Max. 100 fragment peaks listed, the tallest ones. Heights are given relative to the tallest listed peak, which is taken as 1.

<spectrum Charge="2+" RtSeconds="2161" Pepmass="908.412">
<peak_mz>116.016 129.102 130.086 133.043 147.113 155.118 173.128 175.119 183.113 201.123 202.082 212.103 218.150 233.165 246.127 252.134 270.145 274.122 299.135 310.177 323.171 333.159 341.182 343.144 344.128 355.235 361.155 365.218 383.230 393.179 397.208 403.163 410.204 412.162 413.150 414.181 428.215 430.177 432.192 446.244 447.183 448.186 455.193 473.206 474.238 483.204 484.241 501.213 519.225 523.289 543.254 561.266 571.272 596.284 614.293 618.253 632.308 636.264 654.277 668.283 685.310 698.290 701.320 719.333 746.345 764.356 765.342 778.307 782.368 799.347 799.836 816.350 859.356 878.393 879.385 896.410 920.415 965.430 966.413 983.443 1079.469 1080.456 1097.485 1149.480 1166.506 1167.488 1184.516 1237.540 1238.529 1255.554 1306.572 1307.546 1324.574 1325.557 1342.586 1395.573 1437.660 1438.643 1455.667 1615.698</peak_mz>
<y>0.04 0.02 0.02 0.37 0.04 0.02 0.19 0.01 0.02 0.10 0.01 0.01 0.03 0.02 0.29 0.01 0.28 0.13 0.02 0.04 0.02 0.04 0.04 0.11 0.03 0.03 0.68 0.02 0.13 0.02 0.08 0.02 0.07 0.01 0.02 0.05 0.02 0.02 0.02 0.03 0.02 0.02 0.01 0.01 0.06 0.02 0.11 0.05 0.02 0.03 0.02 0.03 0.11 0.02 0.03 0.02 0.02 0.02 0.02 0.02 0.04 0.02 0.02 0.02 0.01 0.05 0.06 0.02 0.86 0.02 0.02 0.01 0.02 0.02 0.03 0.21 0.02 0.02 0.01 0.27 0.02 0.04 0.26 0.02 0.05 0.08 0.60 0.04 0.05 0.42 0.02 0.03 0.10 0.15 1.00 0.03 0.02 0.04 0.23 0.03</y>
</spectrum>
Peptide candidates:
* SLC[+57.0215]ISASNSNPNSSSYK | 99%
PTMs: carbamidomethylation on C3; Monoisotopic mass: 1814.8105 Da; Explained intensity: 85%; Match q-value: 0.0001; Protein match: Cytochrome P450 monooxygenase 28 (KIW84_010534, A0A9D4YPN0); Protein's organism: Pisum sativum
Annotated peaks:
129.102  y1-H2O
130.086  y1-NH3
133.043  imm(C(cam))
147.113  y1
173.128  a2
183.113  b2-H2O
201.123  b2
202.082  internal SN
212.103  internal NP
246.127  internal LC[+57.0215]-CO
274.122  internal LC[+57.0215]
299.135  internal SNP
310.177  y2
333.159  a3
343.144  b3-H2O
361.155  b3
397.208  y3
432.192  internal C[+57.0215]ISA
446.244  a4
474.238  b4
484.241  y4
543.254  b5-H2O
561.266  b5
571.272  y5
614.293  b6-H2O
632.308  b6
636.264  internal PNSSSY
668.283  y6-NH3
685.310  y6
719.333  b7
764.356  y7-H2O
765.342  y7-NH3
782.368  y7
799.347  y15-H2O^2
799.836  y15-NH3^2
816.350  b8-NH3
878.393  y8-H2O
879.385  y8-NH3
896.410  y8
920.415  b9
965.430  y9-H2O
966.413  y9-NH3
983.443  y9
1079.469  y10-H2O
1080.456  y10-NH3
1097.485  y10
1166.506  y11-H2O
1167.488  y11-NH3
1184.516  y11
1237.540  y12-H2O
1238.529  y12-NH3
1255.554  y12
1324.574  y13-H2O
1325.557  y13-NH3
1342.586  y13
1437.660  y14-H2O
1438.643  y14-NH3
1455.667  y14
1615.698  y15

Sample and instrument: The sample was sourced from Lathyrus oleraceus. Recorded for this sample: material: chloroplast membrane fraction; extract: sucrose gradient membrane fraction, in-gel tryptic digest. The protease used was trypsin. Spectra from Orbitrap Eclipse.